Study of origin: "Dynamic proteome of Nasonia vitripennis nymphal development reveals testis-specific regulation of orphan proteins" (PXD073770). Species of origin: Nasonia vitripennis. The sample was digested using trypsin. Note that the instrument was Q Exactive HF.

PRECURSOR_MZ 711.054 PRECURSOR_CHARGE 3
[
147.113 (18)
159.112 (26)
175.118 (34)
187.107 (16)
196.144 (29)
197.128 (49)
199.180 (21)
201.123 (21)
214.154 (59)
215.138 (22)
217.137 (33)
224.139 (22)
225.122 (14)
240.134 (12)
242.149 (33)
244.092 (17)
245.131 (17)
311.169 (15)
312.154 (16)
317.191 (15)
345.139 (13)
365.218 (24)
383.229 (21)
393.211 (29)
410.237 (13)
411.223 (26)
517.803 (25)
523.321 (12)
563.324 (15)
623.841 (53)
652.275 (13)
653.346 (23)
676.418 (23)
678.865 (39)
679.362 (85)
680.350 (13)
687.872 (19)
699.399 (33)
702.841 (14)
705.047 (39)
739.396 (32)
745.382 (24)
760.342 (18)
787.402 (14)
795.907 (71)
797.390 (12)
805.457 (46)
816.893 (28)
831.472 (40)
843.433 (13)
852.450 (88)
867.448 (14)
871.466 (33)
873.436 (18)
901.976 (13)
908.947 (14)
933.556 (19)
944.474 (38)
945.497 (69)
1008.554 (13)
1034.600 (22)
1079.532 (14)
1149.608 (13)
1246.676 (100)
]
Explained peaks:
* 175.118 = y1
* 563.324 = y4
* 676.418 = y5
* 805.457 = y6
* 933.556 = y7
* 1034.600 = y8
* 517.803 = y8++
* 1149.608 = y9
* 1246.676 = y10
* 623.841 = y10++
* 687.872 = y11++
* 745.382 = y12++
* 795.907 = y13++
* 852.450 = y14++
* 901.976 = y15++
* 945.497 = y16++
* 242.149 = b2
* 678.865 = y11-H2O++
* 679.362 = y11-NH3++
* 787.402 = y13-NH3++
* 843.433 = y14-H2O++
* 224.139 = b2-H2O
* 225.122 = b2-NH3
* 311.169 = b3-H2O
* 312.154 = b3-NH3
* 410.237 = b4-H2O
* 411.223 = b4-NH3
* 523.321 = b5-H2O
* 739.396 = b7-H2O
* 867.448 = b8-H2O
* 1079.532 = b10-H2O
* 214.154 = a2
* 705.047 = p-H2O+++
* 159.112 = internal-SV-CO
* 187.107 = internal-SV
* 197.128 = internal-LT-H2O
* 201.123 = internal-LS
* 215.138 = internal-LT
* 244.092 = internal-DQ
* 345.139 = internal-TDQ
Plausible peptides:
- QLSVLTDQPDTKELQLFR, high
Formula: C94H155N25O31 | Explained intensity: 70%